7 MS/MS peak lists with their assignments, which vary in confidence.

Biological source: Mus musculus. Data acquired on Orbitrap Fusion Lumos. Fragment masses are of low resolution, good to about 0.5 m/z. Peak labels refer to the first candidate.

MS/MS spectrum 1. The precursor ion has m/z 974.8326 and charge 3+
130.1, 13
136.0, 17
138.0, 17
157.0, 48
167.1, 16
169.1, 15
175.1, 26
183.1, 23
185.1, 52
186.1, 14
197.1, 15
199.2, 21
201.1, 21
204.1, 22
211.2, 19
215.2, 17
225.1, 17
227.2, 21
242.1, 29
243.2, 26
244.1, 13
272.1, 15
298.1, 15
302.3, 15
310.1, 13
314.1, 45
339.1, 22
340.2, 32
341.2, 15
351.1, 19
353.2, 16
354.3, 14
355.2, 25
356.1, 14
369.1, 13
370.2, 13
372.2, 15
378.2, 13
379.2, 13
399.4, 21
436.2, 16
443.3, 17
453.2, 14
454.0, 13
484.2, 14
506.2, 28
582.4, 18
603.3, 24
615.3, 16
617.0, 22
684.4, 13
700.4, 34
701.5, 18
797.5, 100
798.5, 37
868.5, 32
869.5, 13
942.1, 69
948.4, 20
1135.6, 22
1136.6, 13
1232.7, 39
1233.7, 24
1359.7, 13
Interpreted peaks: -
Putative peptide: none found

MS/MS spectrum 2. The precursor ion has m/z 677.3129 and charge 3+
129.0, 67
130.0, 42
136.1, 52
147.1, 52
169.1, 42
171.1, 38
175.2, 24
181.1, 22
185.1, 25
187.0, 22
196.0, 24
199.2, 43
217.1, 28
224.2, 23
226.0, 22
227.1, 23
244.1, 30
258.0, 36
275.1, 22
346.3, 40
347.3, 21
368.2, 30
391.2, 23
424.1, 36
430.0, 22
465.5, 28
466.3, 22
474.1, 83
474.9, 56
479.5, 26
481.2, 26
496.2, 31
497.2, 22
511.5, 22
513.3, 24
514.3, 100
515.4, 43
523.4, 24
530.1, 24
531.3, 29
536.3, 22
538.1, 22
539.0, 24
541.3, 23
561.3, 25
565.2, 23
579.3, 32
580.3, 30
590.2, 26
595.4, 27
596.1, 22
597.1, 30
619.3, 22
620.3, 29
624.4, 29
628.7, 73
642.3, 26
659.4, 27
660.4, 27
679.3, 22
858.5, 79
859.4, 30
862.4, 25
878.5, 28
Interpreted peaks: -
Putative peptide: no confident match

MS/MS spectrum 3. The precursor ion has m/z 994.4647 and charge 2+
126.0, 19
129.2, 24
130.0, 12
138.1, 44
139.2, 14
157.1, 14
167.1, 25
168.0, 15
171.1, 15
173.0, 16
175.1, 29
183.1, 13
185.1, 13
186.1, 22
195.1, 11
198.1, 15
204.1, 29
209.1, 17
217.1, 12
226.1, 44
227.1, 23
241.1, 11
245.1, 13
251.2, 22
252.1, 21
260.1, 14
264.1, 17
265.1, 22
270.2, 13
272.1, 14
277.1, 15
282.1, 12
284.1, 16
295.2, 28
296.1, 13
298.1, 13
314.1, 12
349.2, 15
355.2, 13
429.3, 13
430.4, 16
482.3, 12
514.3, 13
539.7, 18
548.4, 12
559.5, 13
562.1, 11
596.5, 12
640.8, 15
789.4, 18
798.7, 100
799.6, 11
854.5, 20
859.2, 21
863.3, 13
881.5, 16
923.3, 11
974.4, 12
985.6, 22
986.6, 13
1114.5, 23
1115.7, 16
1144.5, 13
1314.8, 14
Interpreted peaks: 175.1 is y1, 349.2 is y3, 854.5 is y7, 1114.5 is y9, 1314.8 is y11, 798.7 is y14^2+, 226.1 is b2, 157.1 is y1-H2O, 245.1 is y2-NH3, 209.1 is b2-NH3, 295.2 is b3-H3PO4, 198.1 is a2, 1115.7 is y9 M+1
Putative peptide: KPS(ph)PPSSLEMYQTLSSR
Estimated confidence: 65%
Also possible: KPSPPS(ph)SLEMYQTLSSR, 25%; KPSPPSS(ph)LEMYQTLSSR, 5%
Protein match: Stromal interaction molecule 2 (Stim2, P83093)

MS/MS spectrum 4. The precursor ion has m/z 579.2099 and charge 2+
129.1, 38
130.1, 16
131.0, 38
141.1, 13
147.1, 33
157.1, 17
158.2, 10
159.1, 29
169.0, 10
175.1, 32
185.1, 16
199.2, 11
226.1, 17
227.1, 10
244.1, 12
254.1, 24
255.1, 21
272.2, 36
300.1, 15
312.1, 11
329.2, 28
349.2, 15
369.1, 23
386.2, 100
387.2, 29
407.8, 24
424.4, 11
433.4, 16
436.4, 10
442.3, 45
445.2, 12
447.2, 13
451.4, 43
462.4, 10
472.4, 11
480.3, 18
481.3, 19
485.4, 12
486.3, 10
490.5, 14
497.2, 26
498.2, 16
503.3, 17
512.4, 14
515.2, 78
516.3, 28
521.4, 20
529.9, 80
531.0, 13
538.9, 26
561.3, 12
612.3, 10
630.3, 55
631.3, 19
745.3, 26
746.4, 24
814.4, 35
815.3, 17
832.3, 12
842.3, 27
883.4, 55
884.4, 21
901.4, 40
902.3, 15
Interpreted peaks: 175.1 is y1, 272.2 is y2, 329.2 is y3, 386.2 is y4, 515.2 is y5, 630.3 is y6, 745.3 is y7, 159.1 is b2, 157.1 is y1-H2O, 312.1 is y3-NH3, 369.1 is y4-NH3, 497.2 is y5-H2O, 612.3 is y6-H2O, 814.4 is y8-H3PO4, 901.4 is y9-H3PO4, 451.4 is y9-H3PO4^2+, 141.1 is b2-H2O, 131.0 is a2, 529.9 is prec-H3PO4^2+, 387.2 is y4 M+1, 516.3 is y5 M+1, 631.3 is y6 M+1, 815.3 is y8-H3PO4 M+1, 902.3 is y9-H3PO4 M+1
Putative peptide: ASSS(ph)DDEGGPR
Estimated confidence: 50%
Also possible: ASS(ph)SDDEGGPR, 45%
Protein match: A-kinase anchor protein 12 (Akap12, Q9WTQ5)

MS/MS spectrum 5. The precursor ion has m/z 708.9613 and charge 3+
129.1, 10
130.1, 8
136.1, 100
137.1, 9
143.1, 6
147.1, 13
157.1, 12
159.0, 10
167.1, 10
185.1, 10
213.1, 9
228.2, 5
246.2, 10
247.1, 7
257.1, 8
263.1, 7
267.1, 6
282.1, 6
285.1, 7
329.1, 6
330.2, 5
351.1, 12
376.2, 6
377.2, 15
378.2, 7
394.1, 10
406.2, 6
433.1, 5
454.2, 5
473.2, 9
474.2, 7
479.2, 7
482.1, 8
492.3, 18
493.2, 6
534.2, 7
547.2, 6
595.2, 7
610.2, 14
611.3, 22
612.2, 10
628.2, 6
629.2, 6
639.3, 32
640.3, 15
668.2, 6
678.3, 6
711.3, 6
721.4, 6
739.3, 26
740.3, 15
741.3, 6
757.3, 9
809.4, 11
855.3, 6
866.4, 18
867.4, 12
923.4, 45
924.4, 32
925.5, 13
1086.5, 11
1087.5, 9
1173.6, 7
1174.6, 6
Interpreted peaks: 147.1 is y1, 246.2 is y2, 377.2 is y3, 492.3 is y4, 639.3 is y5, 809.4 is y7, 866.4 is y8, 923.4 is y9, 1086.5 is y10, 1173.6 is y11, 129.1 is b2, 595.2 is b6, 855.3 is b8, 228.2 is y2-H2O, 285.1 is b4-H3PO4, 628.2 is b7-H3PO4, 757.3 is b8-H3PO4, 610.2 is b13-H3PO4^2+, 678.3 is b14-H2O^2+, 136.1 is imm(Y), 493.2 is y4 M+1, 640.3 is y5 M+1, 867.4 is y8 M+1, 924.4 is y9 M+1, 1087.5 is y10 M+1, 1174.6 is y11 M+1
Putative peptide: GASS(ph)PDMEPSYGGGLFDMVK
Estimated confidence: 80%
Also possible: GAS(ph)SPDMEPSYGGGLFDMVK, 15%
Protein match: Auxilin (Dnajc6, Q80TZ3)

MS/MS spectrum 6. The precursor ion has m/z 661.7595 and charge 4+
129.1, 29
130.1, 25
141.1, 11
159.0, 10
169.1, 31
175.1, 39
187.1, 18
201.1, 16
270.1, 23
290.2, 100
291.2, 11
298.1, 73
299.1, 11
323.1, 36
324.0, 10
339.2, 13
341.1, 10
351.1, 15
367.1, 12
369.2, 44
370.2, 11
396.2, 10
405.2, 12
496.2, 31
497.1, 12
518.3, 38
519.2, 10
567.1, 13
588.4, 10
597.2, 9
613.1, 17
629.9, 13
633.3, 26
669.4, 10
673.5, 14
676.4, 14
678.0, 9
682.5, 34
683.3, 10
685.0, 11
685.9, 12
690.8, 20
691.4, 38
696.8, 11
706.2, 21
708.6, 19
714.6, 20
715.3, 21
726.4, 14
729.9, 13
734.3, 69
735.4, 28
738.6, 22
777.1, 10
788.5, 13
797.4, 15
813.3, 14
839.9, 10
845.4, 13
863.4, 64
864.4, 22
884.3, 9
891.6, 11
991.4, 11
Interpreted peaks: 175.1 is y1, 290.2 is y2, 405.2 is y3, 518.3 is y4, 633.3 is y5, 734.3 is y6, 863.4 is y7, 991.4 is y8, 496.2 is y8^2+, 691.4 is y12^2+, 187.1 is b2, 726.4 is b14^2+, 891.6 is b17^2+, 845.4 is y7-H2O, 682.5 is y12-H2O^2+, 797.4 is y14-H3PO4^2+, 169.1 is b2-H2O, 298.1 is b3-H2O, 369.2 is b4-H2O, 370.2 is b4-H2O M+1, 519.2 is y4 M+1, 735.4 is y6 M+1, 864.4 is y7 M+1
Putative peptide: EGEAAGGDHET(ph)ESTSDKETDIDDR
Estimated confidence: 45%
Also possible: EGEAAGGDHETES(ph)TSDKETDIDDR, 30%; EGEAAGGDHETEST(ph)SDKETDIDDR, 15%; EGEAAGGDHETESTS(ph)DKETDIDDR, 5%
Protein match: Phosphatidate cytidylyltransferase 1 (Cds1, P98191)

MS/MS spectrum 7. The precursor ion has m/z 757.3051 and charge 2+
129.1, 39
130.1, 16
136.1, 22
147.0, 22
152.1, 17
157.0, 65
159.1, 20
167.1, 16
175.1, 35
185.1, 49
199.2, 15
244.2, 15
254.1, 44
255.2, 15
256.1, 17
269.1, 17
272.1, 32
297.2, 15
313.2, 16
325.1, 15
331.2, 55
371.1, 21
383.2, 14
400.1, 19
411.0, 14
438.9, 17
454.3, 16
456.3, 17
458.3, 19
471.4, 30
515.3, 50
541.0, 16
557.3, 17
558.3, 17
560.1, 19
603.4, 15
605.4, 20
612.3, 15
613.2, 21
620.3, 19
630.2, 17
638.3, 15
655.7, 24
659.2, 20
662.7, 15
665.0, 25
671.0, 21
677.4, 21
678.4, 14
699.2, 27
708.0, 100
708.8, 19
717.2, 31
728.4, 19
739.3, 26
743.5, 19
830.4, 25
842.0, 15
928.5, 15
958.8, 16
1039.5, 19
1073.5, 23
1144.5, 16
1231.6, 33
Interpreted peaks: 147.0 is y1, 331.2 is y3, 613.2 is y5, 728.4 is y6, 928.5 is y8, 185.1 is b2, 272.1 is b3, 458.3 is b5, 129.1 is y1-H2O, 313.2 is y3-H2O, 515.3 is y5-H3PO4, 830.4 is y8-H3PO4, 1073.5 is y10-H3PO4, 1144.5 is y11-H3PO4, 1231.6 is y12-H3PO4, 167.1 is b2-H2O, 254.1 is b3-H2O, 325.1 is b4-H2O, 157.0 is a2, 708.0 is prec-H3PO4^2+
Putative peptide: SPSADQSLDDS(ph)PSK
Estimated confidence: 98%
Precursor error: -1.6 ppm; Bond coverage: 8 of 13; Protein match: Potassium voltage-gated channel subfamily KQT member 2 (Kcnq2, Q9Z351)